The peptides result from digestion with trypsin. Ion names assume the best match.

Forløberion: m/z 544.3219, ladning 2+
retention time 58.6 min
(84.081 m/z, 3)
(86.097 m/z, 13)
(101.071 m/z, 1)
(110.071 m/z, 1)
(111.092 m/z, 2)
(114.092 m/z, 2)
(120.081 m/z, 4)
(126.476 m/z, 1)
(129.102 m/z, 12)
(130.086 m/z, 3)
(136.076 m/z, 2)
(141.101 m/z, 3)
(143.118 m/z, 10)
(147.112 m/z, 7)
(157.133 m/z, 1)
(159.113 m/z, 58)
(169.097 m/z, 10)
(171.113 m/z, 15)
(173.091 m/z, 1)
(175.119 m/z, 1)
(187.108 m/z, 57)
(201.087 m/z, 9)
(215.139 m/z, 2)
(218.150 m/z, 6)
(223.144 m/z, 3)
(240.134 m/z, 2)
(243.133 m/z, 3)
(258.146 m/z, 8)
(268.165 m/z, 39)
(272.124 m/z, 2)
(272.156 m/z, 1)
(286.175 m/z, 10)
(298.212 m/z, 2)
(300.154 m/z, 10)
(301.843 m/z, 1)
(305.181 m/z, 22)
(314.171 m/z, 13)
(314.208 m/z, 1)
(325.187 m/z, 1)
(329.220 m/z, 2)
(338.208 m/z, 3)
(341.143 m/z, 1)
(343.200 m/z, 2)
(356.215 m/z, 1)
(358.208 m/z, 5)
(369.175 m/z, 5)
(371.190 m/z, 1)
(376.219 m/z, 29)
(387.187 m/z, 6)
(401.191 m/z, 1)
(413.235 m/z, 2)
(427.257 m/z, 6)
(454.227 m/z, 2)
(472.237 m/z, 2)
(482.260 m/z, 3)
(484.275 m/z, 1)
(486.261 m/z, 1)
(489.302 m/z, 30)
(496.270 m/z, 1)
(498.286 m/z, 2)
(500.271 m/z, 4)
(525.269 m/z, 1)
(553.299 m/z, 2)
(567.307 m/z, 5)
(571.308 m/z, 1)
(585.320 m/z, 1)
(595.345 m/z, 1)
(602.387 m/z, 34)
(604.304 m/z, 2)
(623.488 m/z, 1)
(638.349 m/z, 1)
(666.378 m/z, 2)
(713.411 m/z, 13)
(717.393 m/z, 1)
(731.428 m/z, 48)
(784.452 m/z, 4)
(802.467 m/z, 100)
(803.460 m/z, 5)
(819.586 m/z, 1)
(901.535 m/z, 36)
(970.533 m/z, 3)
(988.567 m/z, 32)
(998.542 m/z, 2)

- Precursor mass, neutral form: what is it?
  1086.629 Da; that is (m/z − 1.00728) times 2.

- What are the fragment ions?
  147.112 is y1 +K; 218.150 is y2 +A; 305.181 is y3 +S; 376.219 is y4 +A; 489.302 is y5 +I; 602.387 is y6 +I; 731.428 is y7 +E; 802.467 is y8 +A; 901.535 is y9 +V; 988.567 is y10 +S; 187.108 is b2 +VS; 286.175 is b3 +V; 486.261 is b5 +AE; 129.102 is y1-H2O; 130.086 is y1-NH3; 358.208 is y4-H2O; 784.452 is y8-H2O; 169.097 is b2-H2O; 268.165 is b3-H2O; 159.113 is a2; 143.118 is internal VA-CO; 171.113 is internal VA; 173.091 is internal AE-CO; 201.087 is internal AE; 215.139 is internal EI-CO; 240.134 is internal SVA-H2O; 243.133 is internal EI; 258.146 is internal SVA; 298.212 is internal IIA; 300.154 is internal VAE; 314.171 is internal AEI; 338.208 is internal EII-H2O; 343.200 is internal IASA; 356.215 is internal EII; 387.187 is internal SVAE; 427.257 is internal AEII; 84.081 is imm. K-NH3; 86.097 is imm. L/I

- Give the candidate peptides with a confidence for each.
  - VSVAEIIASAK (prob. 0.99)

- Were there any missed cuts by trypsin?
  None.